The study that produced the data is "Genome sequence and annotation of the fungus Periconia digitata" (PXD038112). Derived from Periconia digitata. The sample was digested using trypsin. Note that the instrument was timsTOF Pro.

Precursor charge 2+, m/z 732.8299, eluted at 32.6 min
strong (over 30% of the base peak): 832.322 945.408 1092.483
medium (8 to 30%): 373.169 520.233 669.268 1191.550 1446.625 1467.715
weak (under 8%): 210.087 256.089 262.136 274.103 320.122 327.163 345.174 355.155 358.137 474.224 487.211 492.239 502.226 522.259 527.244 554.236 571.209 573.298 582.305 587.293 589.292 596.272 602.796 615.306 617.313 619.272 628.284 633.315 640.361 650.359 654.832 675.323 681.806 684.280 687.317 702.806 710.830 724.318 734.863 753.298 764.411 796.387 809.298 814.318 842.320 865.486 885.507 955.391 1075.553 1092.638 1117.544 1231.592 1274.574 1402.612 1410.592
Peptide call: DGTVFLYDYEDK
Probability: 0.99
Modifications: none; Chemical formula: C67H93N13O24; Calculated mass: 1463.6456 Da; Precursor error: -0.3 ppm; Cleavages seen: 8 of 11; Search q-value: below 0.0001; Protein's organism: Periconia digitata; Order taken from the database: G2-T3, Y9-E10, D11-K12
Identified fragments: 262.136: y2, 554.236: y4, 669.268: y5, 832.322: y6, 945.408: y7, 1092.483: y8, 1191.550: y9, 596.272: y9^2, 675.323: y11^2, 274.103: b3, 373.169: b4, 520.233: b5, 633.315: b6, 796.387: b7, 814.318: y6-H2O, 1274.574: y10-H2O, 256.089: b3-H2O, 355.155: b4-H2O, 502.226: b5-H2O, 615.306: b6-H2O, 345.174: a4, 492.239: a5, 724.318: parent-NH3^2